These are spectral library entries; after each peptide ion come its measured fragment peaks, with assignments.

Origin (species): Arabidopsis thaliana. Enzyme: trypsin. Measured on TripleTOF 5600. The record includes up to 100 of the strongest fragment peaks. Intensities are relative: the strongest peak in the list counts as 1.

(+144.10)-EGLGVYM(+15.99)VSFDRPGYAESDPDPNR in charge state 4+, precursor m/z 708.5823
386.211 1.00 [y3]
600.346 0.61 [b5]
598.288 0.54 [y5]
501.274 0.53 [b4]
1822.810 0.50 [y16]
600.376 0.38
136.069 0.34
444.262 0.28 [b3]
910.453 0.26 [b7]
416.255 0.24 [a3]
961.441 0.24 [y17^2]
572.353 0.23 [a5]
764.421 0.22
1225.546 0.22
501.289 0.21
1138.488 0.19
961.957 0.19
598.305 0.19
763.404 0.17 [b6]
501.309 0.17
331.168 0.17 [b2]
386.227 0.16
136.078 0.15 [Y immonium]
369.178 0.14
598.325 0.14
291.208 0.13
1437.620 0.13
274.155 0.13 [b1]
763.433 0.12
207.107 0.12
255.101 0.11
145.104 0.11
1412.694 0.11
1225.491 0.10
230.078 0.10
868.884 0.10
213.081 0.09
1226.529 0.09
389.180 0.09 [int PGYA]
1035.951 0.09
917.478 0.09
369.195 0.09 [y3-NH3]
548.778 0.09
912.383 0.09 [y8-NH3]
736.427 0.08
713.313 0.08 [y6]
763.380 0.08
397.205 0.08
991.427 0.08
246.156 0.08 [a1]
506.231 0.08 [int SFDR]
992.452 0.08
382.215 0.08
416.280 0.08
894.433 0.08
910.483 0.08
930.419 0.08
1016.993 0.08
272.128 0.07
1118.549 0.07
280.172 0.07
221.107 0.07
157.061 0.07
311.104 0.07 [int YM(+15.99)]
1410.679 0.07
175.112 0.06
702.388 0.06
1326.604 0.06
455.739 0.06
823.368 0.06
876.367 0.06
916.951 0.06
952.491 0.06
1009.518 0.06 [b8]
392.258 0.06
1117.523 0.06 [b19^2]
1537.629 0.06
1325.546 0.05
762.441 0.05
1227.506 0.05
368.189 0.05
403.143 0.05 [int AESD]
677.267 0.05
706.601 0.05
800.352 0.05 [y7]
859.356 0.05
877.424 0.05
1207.547 0.05
1324.566 0.05
601.314 0.05
466.190 0.05
331.203 0.05
361.175 0.05
572.332 0.05
588.331 0.05
644.341 0.05
1324.632 0.05
600.282 0.04
1536.667 0.04
1351.573 0.04
Reliability: 99%

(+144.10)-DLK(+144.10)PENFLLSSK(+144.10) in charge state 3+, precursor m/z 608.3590
291.213 1.00 [y1]
578.357 0.97 [y4]
465.276 0.80 [y3]
505.335 0.65
260.131 0.50 [b1]
501.309 0.48
120.074 0.45
378.261 0.45
145.111 0.44
645.409 0.44 [b3]
145.101 0.44
566.805 0.43 [b7^2]
378.237 0.41
420.242 0.40
566.827 0.40
493.285 0.40 [b6^2]
301.191 0.35
228.180 0.35
623.376 0.33
404.292 0.31
691.457 0.31 [y5]
1216.662 0.30
552.818 0.30
578.385 0.29
473.302 0.27
370.261 0.26
405.250 0.26
600.336 0.26
634.376 0.25
388.262 0.25
521.290 0.25
904.514 0.25
364.107 0.25
878.409 0.24
341.191 0.23
705.382 0.22
402.245 0.21
479.284 0.21
488.276 0.21
102.056 0.21 [E immonium]
935.487 0.21
708.359 0.20
345.225 0.20 [a2]
707.352 0.20
903.544 0.20
110.072 0.20
130.053 0.20
158.107 0.20
213.087 0.20
301.218 0.20
328.116 0.20
411.239 0.20 [y6-NH3^2]
444.784 0.20
490.266 0.20
589.336 0.20
840.016 0.20
985.526 0.20
1659.938 0.20
1499.871 0.18
790.361 0.16
816.429 0.16
833.433 0.16
958.549 0.16
1178.651 0.16 [y9]
838.516 0.15 [y6]
893.400 0.15
915.453 0.15
1131.610 0.15
506.347 0.15
1179.632 0.10
1285.684 0.10
Reliability: 99%

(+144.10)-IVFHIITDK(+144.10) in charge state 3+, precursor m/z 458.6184
291.217 1.00 [y1]
110.065 0.81
620.373 0.73 [y4]
507.300 0.54
504.328 0.46 [b3]
291.201 0.43
613.402 0.39
145.101 0.37
641.380 0.36 [b4]
321.198 0.35 [b4^2]
507.273 0.34
754.479 0.24 [b5]
258.187 0.24
406.233 0.23
230.193 0.22
504.355 0.21
641.409 0.21
357.250 0.19
476.354 0.17
733.447 0.16 [y5]
307.198 0.16
476.320 0.16
258.199 0.15
357.280 0.15
120.076 0.15
463.265 0.13
702.390 0.12
621.393 0.11
244.180 0.09
199.185 0.09
280.173 0.09
404.286 0.09
534.335 0.09
754.487 0.08
356.266 0.07
615.386 0.07
329.273 0.07 [a2]
485.295 0.07
544.352 0.07
572.354 0.07
535.325 0.06
715.455 0.05 [y5-H2O]
718.430 0.05
734.471 0.04
775.451 0.04
800.421 0.03
701.411 0.03
817.455 0.03
Reliability: 95%